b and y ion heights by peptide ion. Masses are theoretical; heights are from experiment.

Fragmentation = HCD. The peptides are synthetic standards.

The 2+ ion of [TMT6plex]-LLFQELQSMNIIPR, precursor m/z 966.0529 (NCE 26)
(272.172, 999) "y2"
(343.254, 999) "b1"
(385.256, 538) "y3"
(456.338, 922) "b2"
(498.340, 77) "y4"
(603.407, 538) "b3"
(612.383, 154) "y5"
(731.465, 384) "b4"
(743.423, 154) "y6"
(830.455, 461) "y7"
(860.508, 615) "b5"
(958.514, 538) "y8"
(973.592, 384) "b6"
(1071.598, 538) "y9"
(1101.651, 384) "b7"
(1200.641, 384) "y10"
(1319.723, 77) "b9"
(1328.699, 538) "y11"
(1433.766, 154) "b10"
(1475.767, 845) "y12"
(1546.850, 307) "b11"
(1588.852, 538) "y13"
(1659.934, 461) "b12"

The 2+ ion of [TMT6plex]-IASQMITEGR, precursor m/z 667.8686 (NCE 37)
(175.119, 789) "y1"
(232.140, 999) "y2"
(343.254, 789) "b1"
(361.183, 90) "y3"
(414.291, 390) "b2"
(462.231, 140) "y4"
(501.323, 170) "b3"
(575.315, 70) "y5"
(629.382, 749) "b4"
(706.355, 100) "y6"
(760.422, 899) "b5"
(834.414, 110) "y7"
(873.507, 360) "b6"
(921.446, 280) "y8"
(974.554, 140) "b7"
(992.483, 909) "y9"
(1103.597, 120) "b8"
(1160.618, 210) "b9"

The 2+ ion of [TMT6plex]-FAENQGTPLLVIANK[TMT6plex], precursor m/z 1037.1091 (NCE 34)
(376.276, 559) "y1"
(377.239, 609) "b1"
(448.276, 460) "b2"
(490.319, 669) "y2"
(548.868, 10) "y8++"
(561.356, 999) "y3"
(577.318, 589) "b3"
(674.440, 739) "y4"
(691.361, 360) "b4"
(773.508, 390) "y5"
(819.420, 440) "b5"
(876.441, 300) "b6"
(886.592, 230) "y6"
(977.489, 959) "b7"
(999.676, 40) "y7"
(1074.542, 20) "b8"
(1096.729, 859) "y8"
(1187.626, 220) "b9"
(1197.777, 80) "y9"
(1254.798, 250) "y10"
(1300.710, 230) "b10"
(1382.857, 80) "y11"
(1399.778, 220) "b11"
(1496.900, 100) "y12"
(1512.862, 110) "b12"
(1583.899, 50) "b13"
(1625.942, 40) "y13"
(1696.979, 50) "y14"
(1697.942, 50) "b14"

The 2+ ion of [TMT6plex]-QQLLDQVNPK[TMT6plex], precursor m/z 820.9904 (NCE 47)
(358.229, 939) "b1"
(376.276, 360) "y1"
(473.328, 769) "y2"
(486.287, 999) "b2"
(587.371, 90) "y3"
(599.371, 400) "b3"
(712.456, 100) "b4"
(827.482, 470) "b5"
(955.541, 100) "b6"

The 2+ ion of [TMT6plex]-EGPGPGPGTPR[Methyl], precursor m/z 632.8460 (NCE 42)
(189.135, 440) "y1"
(271.158, 40) "y5++"
(286.187, 310) "y2"
(359.213, 999) "b1"
(416.234, 629) "b2"
(425.233, 30) "y9++"
(444.257, 40) "y4"
(513.287, 100) "b3"
(541.309, 170) "y5"
(570.308, 799) "b4"
(598.331, 120) "y6"
(695.383, 200) "y7"
(724.383, 859) "b6"
(752.405, 150) "y8"
(849.458, 240) "y9"
(878.457, 220) "b8"
(906.479, 529) "y10"
(979.505, 200) "b9"
(1076.557, 30) "b10"

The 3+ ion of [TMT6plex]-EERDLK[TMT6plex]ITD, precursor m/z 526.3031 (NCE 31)
(134.045, 58) "y1"
(235.092, 327) "y2"
(322.682, 307) "b3++"
(348.177, 77) "y3"
(359.213, 576) "b1"
(380.195, 807) "b4++"
(436.737, 96) "b5++"
(467.276, 519) "y6++"
(545.327, 500) "y7++"
(609.848, 999) "y8++"
(705.434, 134) "y4"
(818.518, 211) "y5"
(933.545, 96) "y6"

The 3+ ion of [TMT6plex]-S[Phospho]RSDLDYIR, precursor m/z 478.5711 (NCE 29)
(175.119, 519) "y1"
(277.138, 140) "b2++"
(288.203, 90) "y2"
(378.168, 290) "b4++"
(397.169, 40) "b1"
(434.710, 40) "b5++"
(451.266, 999) "y3"
(492.223, 460) "b6++"
(519.272, 100) "y8++"
(566.293, 390) "y4"
(573.755, 270) "b7++"
(630.297, 60) "b8++"
(679.377, 579) "y5"
(794.404, 90) "y6"
(881.436, 80) "y7"

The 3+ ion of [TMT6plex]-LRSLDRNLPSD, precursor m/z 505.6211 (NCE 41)
(134.045, 238) "y1"
(221.077, 285) "y2"
(250.181, 428) "b2++"
(293.697, 95) "b3++"
(318.130, 809) "y3"
(343.254, 238) "b1"
(407.753, 999) "b5++"
(431.214, 48) "y4"
(485.803, 238) "b6++"
(542.825, 285) "b7++"
(586.805, 48) "y10++"
(599.367, 95) "b8++"
(701.358, 476) "y6"
(814.498, 333) "b5"
(816.385, 95) "y7"
(929.469, 143) "y8"
(1016.501, 238) "y9"

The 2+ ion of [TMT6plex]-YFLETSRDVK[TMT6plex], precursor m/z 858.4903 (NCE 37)
(376.276, 612) "y1"
(393.234, 938) "b1"
(417.256, 41) "y5++"
(467.780, 204) "y6++"
(475.344, 999) "y2"
(540.302, 652) "b2"
(563.808, 20) "b7++"
(588.843, 41) "y8++"
(590.371, 265) "y3"
(621.322, 408) "b8++"
(653.386, 326) "b3"
(662.377, 102) "y9++"
(670.856, 61) "b9++"
(746.472, 61) "y4"
(782.429, 428) "b4"
(833.504, 102) "y5"
(883.476, 122) "b5"
(934.552, 245) "y6"
(970.508, 61) "b6"
(1063.594, 143) "y7"
(1126.609, 61) "b7"
(1176.679, 204) "y8"
(1241.636, 306) "b8"
(1323.747, 285) "y9"
(1340.705, 41) "b9"

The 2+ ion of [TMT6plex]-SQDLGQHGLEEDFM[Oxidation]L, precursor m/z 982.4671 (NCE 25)
(279.137, 122) "y2"
(426.206, 73) "y3"
(445.261, 49) "b2"
(526.770, 97) "b8++"
(560.288, 317) "b3"
(583.312, 146) "b9++"
(647.833, 317) "b10++"
(670.275, 49) "y5"
(673.372, 97) "b4"
(712.354, 390) "b11++"
(730.393, 73) "b5"
(769.868, 999) "b12++"
(799.318, 49) "y6"
(843.402, 926) "b13++"
(858.452, 317) "b6"
(916.920, 901) "b14++"
(969.423, 122) "y8"
(995.511, 341) "b7"
(1052.532, 97) "b8"
(1106.482, 171) "y9"
(1165.616, 171) "b9"
(1294.659, 97) "b10"
(1404.646, 97) "y12"
(1423.702, 49) "b11"
(1538.728, 73) "b12"

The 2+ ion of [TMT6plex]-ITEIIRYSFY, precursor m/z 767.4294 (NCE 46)
(182.081, 50) "y1"
(329.150, 60) "y2"
(343.254, 220) "b1"
(444.302, 160) "b2"
(478.311, 40) "b6++"
(573.345, 999) "b3"
(686.429, 589) "b4"
(735.346, 50) "y5"
(799.513, 130) "b5"
(848.430, 40) "y6"
(961.514, 70) "y7"
(1090.557, 30) "y8"
(1191.604, 50) "y9"

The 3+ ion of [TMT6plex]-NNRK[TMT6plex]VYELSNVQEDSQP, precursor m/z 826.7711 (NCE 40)
(116.071, 340) "y1"
(344.213, 20) "b1"
(458.256, 20) "b2"
(486.311, 20) "b4++"
(535.845, 50) "b5++"
(614.357, 20) "b3"
(617.377, 40) "b6++"
(681.898, 240) "b7++"
(738.440, 170) "b8++"
(781.956, 240) "b9++"
(838.978, 999) "b10++"
(888.512, 200) "b11++"
(952.541, 120) "b12++"
(1017.063, 40) "b13++"
(1074.576, 90) "b14++"